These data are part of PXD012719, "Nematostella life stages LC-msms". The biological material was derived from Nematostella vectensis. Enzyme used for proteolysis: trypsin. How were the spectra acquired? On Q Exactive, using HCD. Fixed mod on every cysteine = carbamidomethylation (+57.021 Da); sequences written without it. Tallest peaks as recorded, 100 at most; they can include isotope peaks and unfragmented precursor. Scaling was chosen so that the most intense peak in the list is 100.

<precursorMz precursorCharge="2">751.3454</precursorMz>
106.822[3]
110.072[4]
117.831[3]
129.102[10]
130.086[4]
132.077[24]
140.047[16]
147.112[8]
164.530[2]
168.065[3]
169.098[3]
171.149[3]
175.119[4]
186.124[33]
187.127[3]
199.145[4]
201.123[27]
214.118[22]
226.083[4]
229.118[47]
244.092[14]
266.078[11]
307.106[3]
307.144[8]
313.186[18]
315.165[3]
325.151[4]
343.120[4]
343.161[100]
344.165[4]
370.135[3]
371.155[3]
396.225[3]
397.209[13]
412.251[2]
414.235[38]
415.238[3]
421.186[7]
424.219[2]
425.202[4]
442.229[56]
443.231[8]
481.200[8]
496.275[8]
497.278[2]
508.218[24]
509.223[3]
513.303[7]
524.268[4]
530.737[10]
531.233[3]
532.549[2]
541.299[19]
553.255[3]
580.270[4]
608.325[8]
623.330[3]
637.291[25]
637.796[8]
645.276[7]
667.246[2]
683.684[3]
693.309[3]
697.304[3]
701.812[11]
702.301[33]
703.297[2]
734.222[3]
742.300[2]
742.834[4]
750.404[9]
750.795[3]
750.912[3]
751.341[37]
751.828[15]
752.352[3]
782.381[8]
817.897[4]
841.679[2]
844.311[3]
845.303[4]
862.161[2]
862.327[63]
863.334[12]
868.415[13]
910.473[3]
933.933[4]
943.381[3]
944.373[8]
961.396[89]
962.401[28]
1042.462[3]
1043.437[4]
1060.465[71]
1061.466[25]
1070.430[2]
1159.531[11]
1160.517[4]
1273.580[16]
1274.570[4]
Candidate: VENVVVCGHSNCK
Reliability: confident
Theoretical neutral mass: 1500.6813 Da | Mass error: -3.4 ppm | Matched intensity: 79% | Backbone bonds with an ion: 12 of 12
Identified fragments: 110.072 immonium H, 129.102 y1-H2O, 130.086 y1-NH3, 147.112 y1, 171.149 VV-CO internal, 186.124 NV-CO internal, 187.127 NV-CO internal 13C, 199.145 VV internal, 201.123 a2, 214.118 NV internal, 226.083 EN-H2O internal, 229.118 b2, 244.092 EN internal, 307.144 y2, 313.186 NVV internal, 315.165 a3, 325.151 b3-H2O, 343.161 b3, 344.165 b3 13C, 414.235 a4, 415.238 a4 13C, 421.186 y3, 424.219 b4-H2O, 425.202 b4-NH3, 442.229 b4, 443.231 b4 13C, 481.200 y8++, 508.218 y4, 509.223 y4 13C, 513.303 a5, 524.268 b5-NH3, 530.737 y9++, 541.299 b5, 580.270 y10++, 637.291 y11++, 637.796 y11++ 13C, 645.276 y5, 701.812 y12++, 702.301 y6, 742.834 prec-NH3++, 782.381 b7-H2O, 844.311 y7-H2O, 845.303 y7-NH3, 862.327 y7, 863.334 y7 13C, 943.381 y8-H2O, 944.373 y8-NH3, 961.396 y8, 962.401 y8 13C, 1042.462 y9-H2O, 1043.437 y9-NH3, 1060.465 y9, 1061.466 y9 13C, 1159.531 y10, 1273.580 y11